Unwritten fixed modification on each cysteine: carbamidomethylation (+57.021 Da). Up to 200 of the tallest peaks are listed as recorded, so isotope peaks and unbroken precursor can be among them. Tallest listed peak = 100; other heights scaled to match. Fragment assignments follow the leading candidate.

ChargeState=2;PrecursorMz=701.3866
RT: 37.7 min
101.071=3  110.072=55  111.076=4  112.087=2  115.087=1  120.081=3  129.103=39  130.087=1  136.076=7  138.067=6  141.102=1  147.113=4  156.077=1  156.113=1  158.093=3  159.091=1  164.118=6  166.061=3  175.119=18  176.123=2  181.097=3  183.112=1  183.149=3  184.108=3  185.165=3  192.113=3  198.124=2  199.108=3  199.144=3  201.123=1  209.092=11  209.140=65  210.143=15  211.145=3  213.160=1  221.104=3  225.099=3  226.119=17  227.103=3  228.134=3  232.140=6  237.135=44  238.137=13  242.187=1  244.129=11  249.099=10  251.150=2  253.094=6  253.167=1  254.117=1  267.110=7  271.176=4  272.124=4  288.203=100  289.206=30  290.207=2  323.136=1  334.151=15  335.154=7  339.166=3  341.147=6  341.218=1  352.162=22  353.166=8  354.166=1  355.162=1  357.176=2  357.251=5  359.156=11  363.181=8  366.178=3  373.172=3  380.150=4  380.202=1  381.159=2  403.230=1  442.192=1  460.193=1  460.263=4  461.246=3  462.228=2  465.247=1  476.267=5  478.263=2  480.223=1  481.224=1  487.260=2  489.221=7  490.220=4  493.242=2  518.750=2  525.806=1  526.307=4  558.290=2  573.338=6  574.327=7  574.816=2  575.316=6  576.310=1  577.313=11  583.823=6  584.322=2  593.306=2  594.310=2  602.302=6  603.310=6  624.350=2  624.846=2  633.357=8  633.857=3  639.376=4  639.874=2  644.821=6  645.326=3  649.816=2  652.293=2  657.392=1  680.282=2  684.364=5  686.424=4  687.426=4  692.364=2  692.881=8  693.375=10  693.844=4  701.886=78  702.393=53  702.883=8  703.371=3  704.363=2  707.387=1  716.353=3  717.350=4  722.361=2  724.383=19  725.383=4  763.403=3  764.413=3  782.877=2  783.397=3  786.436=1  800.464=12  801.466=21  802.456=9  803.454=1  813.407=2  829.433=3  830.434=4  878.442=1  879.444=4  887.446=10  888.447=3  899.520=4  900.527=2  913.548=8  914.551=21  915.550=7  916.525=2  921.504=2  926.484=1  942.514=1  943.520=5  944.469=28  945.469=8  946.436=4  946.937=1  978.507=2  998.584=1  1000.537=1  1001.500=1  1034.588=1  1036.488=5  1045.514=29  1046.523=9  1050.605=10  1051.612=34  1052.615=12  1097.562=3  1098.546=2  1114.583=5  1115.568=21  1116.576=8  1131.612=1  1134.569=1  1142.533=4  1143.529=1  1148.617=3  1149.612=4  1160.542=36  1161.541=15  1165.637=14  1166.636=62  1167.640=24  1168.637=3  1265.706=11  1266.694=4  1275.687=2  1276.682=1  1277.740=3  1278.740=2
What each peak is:
mz,ion
175.12,y1 +R
288.20,y2 +L
573.34,y4 +ER
686.42,y5 +I
334.15,b2 +WF
716.35,b6
829.43,b7 +I
1114.58,b9 +ER
158.09,y1-NH3
271.18,y2-NH3
1050.61,y9-H2O
525.81,y9-H2O(2+)
526.31,y9-NH3(2+)
1097.56,b9-NH3
692.88,prec-NH3(2+)
112.09,immonium R-NH3
120.08,immonium F
159.09,immonium W
176.12,y1 M+1
289.21,y2 M+1
290.21,y2 M+2
335.15,b2 M+1
687.43,y5 M+1
First choice: WFPIDGIERLR
Posterior probability: 85%
PTMs: none | Monoisotopic mass: 1400.7565 Da | Bonds covered: 5 of 10 | Source protein: NUDIX domain protein (DM43_1230, A0AA88YU33) | Residues: 111-121 | Measured neutral mass: 1400.759 Da | Residues the ladder does not order: W1-F2, P3-G6, E8-R9

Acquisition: The sample analysed here came from Burkholderia sp. H5.7(2011). Sample details: strain: SRS-46; genome: SAMN08567954; material: cells; treatment: untreated (no uranium); dose: 0 µM uranium; time: 1 day; medium: 4 M medium with 0.04% yeast extract. Proteolysis was carried out with trypsin. Instrument: Q Exactive.